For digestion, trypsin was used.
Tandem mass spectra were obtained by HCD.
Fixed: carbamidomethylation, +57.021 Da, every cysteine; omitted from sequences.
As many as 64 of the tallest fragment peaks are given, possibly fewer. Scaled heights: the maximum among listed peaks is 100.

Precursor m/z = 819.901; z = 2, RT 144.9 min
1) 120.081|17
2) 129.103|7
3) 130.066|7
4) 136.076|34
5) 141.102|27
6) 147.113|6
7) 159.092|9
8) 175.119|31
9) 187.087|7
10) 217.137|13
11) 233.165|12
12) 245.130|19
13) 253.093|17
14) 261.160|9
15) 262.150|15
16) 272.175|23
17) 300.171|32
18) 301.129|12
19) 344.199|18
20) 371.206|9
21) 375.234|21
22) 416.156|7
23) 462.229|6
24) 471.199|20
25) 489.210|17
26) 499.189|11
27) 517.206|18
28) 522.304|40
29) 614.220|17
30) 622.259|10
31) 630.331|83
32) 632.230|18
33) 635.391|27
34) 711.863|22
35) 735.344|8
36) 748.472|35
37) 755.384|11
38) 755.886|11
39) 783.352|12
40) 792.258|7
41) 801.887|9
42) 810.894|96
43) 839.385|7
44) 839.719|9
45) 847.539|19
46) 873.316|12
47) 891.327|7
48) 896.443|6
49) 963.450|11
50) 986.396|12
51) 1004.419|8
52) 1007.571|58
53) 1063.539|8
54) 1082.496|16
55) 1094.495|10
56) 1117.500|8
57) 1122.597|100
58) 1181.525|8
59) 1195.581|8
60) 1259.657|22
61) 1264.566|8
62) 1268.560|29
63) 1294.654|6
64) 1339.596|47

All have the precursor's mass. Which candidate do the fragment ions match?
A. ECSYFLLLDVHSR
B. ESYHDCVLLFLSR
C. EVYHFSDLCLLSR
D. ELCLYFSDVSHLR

The answer is ESYHDCVLLFLSR, option B.

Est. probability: 0.99
Fragment ions:
imm F: 120.08
imm Y: 136.08
y1: 175.12
internal-LF-CO: 233.17
internal-HD: 253.09
internal-LF: 261.16
y2: 262.15
internal-YH: 301.13
y3: 375.23
internal-YHD: 416.16
a4: 489.21
b4-H2O: 499.19
b4: 517.21
y4: 522.30
b5-H2O: 614.22
y10(2+): 630.33
b5: 632.23
y5: 635.39
y11(2+): 711.86
y6: 748.47
y12(2+): 755.38
y12(2+) iso1: 755.89
b6: 792.26
p-H2O(2+): 810.89
y7: 847.54
b7-H2O: 873.32
b7: 891.33
b8-H2O: 986.40
b8: 1004.42
y8: 1007.57
b9: 1117.50
y9: 1122.60
y10: 1259.66
b10: 1264.57